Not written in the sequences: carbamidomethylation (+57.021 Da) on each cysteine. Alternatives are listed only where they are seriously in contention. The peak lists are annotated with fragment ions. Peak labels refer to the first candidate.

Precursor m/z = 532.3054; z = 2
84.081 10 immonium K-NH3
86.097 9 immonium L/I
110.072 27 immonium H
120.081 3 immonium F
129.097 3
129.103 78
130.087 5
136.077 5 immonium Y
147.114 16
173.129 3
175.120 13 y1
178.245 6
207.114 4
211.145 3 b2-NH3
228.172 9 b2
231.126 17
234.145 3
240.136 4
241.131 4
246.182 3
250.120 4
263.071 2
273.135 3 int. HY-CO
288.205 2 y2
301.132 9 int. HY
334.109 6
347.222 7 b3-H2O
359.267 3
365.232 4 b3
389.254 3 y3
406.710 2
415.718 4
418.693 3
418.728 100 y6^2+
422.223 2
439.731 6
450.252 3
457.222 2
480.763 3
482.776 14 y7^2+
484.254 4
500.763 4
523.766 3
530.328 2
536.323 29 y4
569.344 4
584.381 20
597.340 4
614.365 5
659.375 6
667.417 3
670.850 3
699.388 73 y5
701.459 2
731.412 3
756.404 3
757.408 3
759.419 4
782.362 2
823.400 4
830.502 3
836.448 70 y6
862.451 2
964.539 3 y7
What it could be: {"VKHYFTLR": 0.99}
Calculated monoisotopic mass: 1062.5974 Da
Mass error: -1.1 ppm
Precursor neutral mass: 1062.596 Da
Peptide ends: one end was not made by the enzyme

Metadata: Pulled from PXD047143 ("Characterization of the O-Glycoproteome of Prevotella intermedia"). Sample from Prevotella intermedia ATCC 25611 = DSM 20706. Sample conditions: strain: ATCC 25611. Protein cleavage by trypsin. The data come from Orbitrap Fusion Lumos.